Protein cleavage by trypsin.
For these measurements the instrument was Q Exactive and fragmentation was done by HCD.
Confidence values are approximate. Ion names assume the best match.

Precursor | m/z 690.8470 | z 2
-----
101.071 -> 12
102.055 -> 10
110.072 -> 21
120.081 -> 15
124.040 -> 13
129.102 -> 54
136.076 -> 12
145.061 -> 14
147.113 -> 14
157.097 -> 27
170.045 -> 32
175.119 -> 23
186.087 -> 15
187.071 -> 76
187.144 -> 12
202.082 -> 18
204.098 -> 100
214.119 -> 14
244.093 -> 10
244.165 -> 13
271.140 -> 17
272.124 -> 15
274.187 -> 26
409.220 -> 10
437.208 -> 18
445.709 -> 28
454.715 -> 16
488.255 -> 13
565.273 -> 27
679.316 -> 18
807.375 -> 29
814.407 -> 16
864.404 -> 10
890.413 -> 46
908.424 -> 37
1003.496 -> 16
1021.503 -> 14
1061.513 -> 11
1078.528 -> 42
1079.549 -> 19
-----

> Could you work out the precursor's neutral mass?
A neutral mass of 1379.679 Da follows from (m/z − 1.00728) × 2.

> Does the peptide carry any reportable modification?
No reportable modification.

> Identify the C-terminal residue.
Alanine (A)

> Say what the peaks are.
204.10 is y2, 187.07 is y2-NH3, 129.10 is int. GV-CO, 890.41 is b8-H2O, 1078.53 is b10, 908.42 is b8, 807.38 is b7, 445.71 is b8-H2O++, 157.10 is int. GV, 565.27 is b5, 110.07 is imm. H, 679.32 is b6, 271.14 is int. GVN, 454.72 is b8++, 1003.50 is b9-H2O, 186.09 is y2-H2O, 214.12 is int. VN, 1021.50 is b9, 101.07 is imm. Q

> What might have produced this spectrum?
LADHQNQTIGVNA, 0.99

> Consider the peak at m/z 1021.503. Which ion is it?
m/z 1021.503 is due to b9, that is, the first 9 residues (LADHQNQTI), charge 1+.